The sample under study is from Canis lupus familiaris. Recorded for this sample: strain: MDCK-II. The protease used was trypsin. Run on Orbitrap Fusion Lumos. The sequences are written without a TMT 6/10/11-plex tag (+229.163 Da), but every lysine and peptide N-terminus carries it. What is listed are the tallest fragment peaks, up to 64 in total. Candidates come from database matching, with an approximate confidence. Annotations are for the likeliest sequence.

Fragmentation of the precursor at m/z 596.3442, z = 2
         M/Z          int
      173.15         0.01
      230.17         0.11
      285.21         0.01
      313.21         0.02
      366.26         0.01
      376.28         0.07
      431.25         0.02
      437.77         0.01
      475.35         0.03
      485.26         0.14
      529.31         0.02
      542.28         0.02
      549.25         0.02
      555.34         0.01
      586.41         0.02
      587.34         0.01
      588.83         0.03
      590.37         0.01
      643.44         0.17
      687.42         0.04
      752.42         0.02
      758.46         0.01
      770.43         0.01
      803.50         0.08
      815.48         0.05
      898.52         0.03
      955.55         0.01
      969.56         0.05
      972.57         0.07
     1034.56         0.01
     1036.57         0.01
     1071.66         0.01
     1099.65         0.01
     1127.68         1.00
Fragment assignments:
  376.28 y1
  586.41 y3
  643.44 y4
  758.46 y5
  815.48 y6
  549.25 b3
  485.26 b3-CH4SO
  542.28 b4-CH4SO
  752.42 b6-CH4SO
  587.34 p-H2O^2
  230.17 cleaved tag
Hits:
1) M[Oxidation]GDGPLK (99%)
Calculated monoisotopic mass: 1190.6735 Da
Bonds covered: 5 of 6
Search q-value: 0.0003
Measured neutral mass: 1190.674 Da